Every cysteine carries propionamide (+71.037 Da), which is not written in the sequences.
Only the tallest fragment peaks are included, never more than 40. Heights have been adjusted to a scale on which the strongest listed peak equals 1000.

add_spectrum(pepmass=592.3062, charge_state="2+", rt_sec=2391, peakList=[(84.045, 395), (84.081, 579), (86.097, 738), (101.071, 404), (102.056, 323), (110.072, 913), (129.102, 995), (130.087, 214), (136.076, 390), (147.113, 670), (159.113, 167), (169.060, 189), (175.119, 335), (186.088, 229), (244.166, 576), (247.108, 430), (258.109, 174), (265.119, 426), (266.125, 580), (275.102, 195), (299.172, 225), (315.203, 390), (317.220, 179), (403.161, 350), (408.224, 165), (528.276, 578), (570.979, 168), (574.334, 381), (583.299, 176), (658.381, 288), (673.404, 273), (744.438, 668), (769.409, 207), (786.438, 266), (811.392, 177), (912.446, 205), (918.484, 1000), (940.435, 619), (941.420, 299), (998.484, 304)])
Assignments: y1 at 175.119 | y5 at 574.334 | y6 at 673.404 | y7 at 744.438 | y8 at 918.484 | y9++ at 528.276 | b3 at 266.125 | a2 at 101.071 | prec-H2O++ at 583.299 | int. AIN at 299.172 | imm L/I at 86.097 | imm H at 110.072
Best match: AGHCAVAINTR, probability 99%
Modifications: only the fixed ones
Elemental formula: C48H82N18O15S
Calculated mass: 1182.5928 Da
Precursor mass error: +4.3 ppm
Explained intensity: 40%
Cleavages seen: 6 of 10
Species: Homo sapiens
Precursor neutral mass: 1182.598 Da
Order not fixed by the main ion series: A1-G2, A7-T10

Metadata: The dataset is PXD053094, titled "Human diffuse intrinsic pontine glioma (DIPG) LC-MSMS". The sample is from Homo sapiens. The sample: material: anti-Flag immunoprecipitate from whole-cell lysate; extract: Flag affinity pull-down, SDS-PAGE gel bands. The digesting enzyme was trypsin. Instrument used: Q Exactive HF. Fragmentation used: HCD.